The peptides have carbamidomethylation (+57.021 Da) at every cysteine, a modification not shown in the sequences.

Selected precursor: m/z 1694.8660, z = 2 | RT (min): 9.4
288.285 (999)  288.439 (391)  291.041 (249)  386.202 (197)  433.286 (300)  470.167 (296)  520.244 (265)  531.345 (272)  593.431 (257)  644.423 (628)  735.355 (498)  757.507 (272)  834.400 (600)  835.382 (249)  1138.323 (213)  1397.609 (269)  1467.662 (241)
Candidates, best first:
#1 YGIDATNVGDEGGFAPNILNANEALDLLVTAIK (confidence 60%)
#2 something else (confidence 40%)
Observed mass: 3387.717 Da
Fragment annotation:
288.285 (999)(?)  288.439 (391)(?)  291.041 (249)(?)  386.202 (197)(internal-ATNV)  433.286 (300)(?)  470.167 (296)(?)  520.244 (265)(b(5)+)  531.345 (272)(y(5)+)  593.431 (257)(?)  644.423 (628)(y(6)+)  735.355 (498)(?)  757.507 (272)(y(7)+)  834.400 (600)(b(8)+)  835.382 (249)(?)  1138.323 (213)(?)  1397.609 (269)(?)  1467.662 (241)(b(15)+)

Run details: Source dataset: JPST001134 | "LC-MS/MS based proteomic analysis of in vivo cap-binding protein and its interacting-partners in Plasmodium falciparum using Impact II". The biological material was derived from Plasmodium falciparum 3D7. Experimental condition: strain: 3D7. Protease used: trypsin. The instrument in this experiment was impact II.